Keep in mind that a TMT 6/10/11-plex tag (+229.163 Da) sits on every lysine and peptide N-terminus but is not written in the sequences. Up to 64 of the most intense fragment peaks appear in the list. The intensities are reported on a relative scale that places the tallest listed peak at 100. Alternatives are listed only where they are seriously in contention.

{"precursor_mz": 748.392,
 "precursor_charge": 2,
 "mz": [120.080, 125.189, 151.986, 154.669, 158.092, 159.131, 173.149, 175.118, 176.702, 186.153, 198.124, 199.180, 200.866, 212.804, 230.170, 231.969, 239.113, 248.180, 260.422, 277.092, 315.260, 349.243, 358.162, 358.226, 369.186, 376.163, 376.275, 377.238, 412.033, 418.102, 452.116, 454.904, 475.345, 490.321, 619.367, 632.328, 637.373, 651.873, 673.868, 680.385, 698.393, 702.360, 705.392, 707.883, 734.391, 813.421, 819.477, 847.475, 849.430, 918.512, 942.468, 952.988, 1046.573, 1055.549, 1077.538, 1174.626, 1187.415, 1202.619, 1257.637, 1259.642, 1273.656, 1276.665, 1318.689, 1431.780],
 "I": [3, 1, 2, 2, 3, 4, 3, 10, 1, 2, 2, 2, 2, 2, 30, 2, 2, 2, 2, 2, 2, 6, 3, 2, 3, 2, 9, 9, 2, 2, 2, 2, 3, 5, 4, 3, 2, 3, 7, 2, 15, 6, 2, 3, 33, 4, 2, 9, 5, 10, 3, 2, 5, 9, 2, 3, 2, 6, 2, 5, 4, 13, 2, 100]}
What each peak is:
b4: 734.391
tag ion: 230.170
y6-CH4SO: 698.393
y1: 175.118
b6: 918.512
b1: 377.238
y9-CH4SO: 1055.549
b5: 847.475
a1: 349.243
b2: 490.321
b7: 1046.573
y7-CH4SO: 813.421
b3: 619.367
imm. F: 120.080
internal LED: 358.162
y1-NH3: 158.092
y8-CH4SO: 942.468
b8: 1174.626
a5: 819.477
Best match: FLEDIAQQM[Oxidation]R (confidence 99%)
Modifications: oxidation on M9
Molecular formula: C62[13C]4H107N16[15N]O20S
Matched intensity: 42%
Cleavages seen: 9 of 9
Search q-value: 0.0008

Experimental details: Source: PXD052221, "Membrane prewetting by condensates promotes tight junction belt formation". Organism of origin: Canis lupus familiaris. Experimental condition: strain: MDCK-II. Digestion protease: trypsin. The mass spectrometer was Orbitrap Fusion Lumos.